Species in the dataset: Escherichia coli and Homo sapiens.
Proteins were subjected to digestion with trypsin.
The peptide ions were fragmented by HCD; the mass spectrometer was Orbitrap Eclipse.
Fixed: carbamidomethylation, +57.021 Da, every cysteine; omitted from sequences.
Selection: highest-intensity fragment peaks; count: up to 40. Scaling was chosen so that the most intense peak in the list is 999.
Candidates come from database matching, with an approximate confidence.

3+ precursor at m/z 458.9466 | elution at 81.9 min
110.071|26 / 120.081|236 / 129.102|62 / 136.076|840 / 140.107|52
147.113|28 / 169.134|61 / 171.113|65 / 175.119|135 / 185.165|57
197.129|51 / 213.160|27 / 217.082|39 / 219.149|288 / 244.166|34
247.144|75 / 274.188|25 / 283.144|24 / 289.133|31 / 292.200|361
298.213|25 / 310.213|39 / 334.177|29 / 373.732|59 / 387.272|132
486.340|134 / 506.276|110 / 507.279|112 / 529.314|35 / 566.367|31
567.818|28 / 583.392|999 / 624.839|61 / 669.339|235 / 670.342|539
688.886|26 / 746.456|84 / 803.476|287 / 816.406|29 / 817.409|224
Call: unassigned
Precursor neutral mass: 1373.818 Da